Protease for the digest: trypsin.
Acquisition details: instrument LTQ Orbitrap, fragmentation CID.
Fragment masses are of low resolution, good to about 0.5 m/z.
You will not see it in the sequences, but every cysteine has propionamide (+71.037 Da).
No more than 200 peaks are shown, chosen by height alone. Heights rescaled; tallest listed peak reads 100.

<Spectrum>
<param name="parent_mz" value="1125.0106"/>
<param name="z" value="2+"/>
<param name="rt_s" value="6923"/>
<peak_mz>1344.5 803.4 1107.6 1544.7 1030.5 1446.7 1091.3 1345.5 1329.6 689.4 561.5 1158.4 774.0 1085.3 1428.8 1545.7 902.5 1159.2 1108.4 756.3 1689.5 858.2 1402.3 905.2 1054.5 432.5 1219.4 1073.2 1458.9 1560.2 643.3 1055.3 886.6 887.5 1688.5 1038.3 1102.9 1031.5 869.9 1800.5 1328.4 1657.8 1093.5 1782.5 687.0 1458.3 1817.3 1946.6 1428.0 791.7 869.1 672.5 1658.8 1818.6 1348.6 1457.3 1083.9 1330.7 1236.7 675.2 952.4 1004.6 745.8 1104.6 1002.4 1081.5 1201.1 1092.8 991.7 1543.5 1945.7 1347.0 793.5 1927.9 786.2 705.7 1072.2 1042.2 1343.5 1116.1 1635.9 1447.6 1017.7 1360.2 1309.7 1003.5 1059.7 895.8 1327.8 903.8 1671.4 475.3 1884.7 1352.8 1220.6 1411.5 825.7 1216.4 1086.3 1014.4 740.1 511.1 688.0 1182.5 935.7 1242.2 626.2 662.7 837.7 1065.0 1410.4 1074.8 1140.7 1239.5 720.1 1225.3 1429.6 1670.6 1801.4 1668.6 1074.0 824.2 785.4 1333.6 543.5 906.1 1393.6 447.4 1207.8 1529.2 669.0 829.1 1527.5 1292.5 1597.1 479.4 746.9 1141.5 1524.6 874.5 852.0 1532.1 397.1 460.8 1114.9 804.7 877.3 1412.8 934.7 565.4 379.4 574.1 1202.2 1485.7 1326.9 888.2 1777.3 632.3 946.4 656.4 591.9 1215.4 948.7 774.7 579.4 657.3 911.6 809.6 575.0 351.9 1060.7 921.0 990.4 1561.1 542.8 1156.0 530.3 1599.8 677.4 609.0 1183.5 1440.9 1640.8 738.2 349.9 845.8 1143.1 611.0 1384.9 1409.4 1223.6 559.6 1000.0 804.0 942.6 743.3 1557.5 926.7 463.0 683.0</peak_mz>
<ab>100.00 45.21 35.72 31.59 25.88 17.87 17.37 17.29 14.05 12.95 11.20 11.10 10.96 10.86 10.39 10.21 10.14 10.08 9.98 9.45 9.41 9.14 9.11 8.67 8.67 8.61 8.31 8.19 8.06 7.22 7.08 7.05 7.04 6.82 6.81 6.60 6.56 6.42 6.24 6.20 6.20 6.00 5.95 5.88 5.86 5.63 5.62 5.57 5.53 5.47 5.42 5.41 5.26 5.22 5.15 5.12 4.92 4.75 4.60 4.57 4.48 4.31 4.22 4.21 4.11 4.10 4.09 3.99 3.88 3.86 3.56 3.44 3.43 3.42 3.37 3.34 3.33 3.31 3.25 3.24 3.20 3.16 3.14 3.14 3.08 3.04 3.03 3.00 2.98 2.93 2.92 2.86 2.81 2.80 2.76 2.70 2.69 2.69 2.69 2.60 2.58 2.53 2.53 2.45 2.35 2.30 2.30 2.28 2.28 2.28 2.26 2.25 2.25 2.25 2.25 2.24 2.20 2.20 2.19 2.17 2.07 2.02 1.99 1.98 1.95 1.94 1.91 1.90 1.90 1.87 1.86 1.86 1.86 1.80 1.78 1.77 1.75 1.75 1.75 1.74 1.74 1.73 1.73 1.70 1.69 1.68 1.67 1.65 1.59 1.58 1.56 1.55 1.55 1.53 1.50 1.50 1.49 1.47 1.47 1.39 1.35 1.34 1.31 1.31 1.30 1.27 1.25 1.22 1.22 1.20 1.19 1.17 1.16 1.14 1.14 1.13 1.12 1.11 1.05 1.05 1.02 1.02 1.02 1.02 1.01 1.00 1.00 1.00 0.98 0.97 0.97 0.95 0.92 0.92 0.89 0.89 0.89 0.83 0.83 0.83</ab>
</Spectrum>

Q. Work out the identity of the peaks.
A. 1344.5 [y10]; 803.4 [y6]; 1544.7 [y12]; 1030.5 [y8]; 1446.7 [b12]; 1091.3 [b9]; 1345.5 [y10 iso1]; 1329.6 [b11-H2O]; 689.4 [y5]; 561.5 [y4]; 1158.4 [y9]; 1428.8 [b12-H2O]; 1545.7 [y12 iso1]; 902.5 [y7]; 905.2 [b8]; 432.5 [y3]; 1219.4 [b10]; 1031.5 [y8 iso1]; 1657.8 [y13]; 1658.8 [y13 iso1]; 1927.9 [b16-H2O]; 786.2 [y6-NH3]; 1447.6 [b12 iso1]; 1220.6 [b10 iso1]; 1670.6 [b14-H2O]; 906.1 [b8 iso1]

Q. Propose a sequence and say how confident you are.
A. TEDDMLSIWQQVNQEQER
Chance of being right: 0.99
Next best: none close

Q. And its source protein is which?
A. Uncharacterized protein (CPZ25_018520, A0A4P9CER1), residues 379 to 396.

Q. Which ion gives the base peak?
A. At m/z 1344.5: y10, corresponding to the last 10 residues (WQQVNQEQER), charge 1+.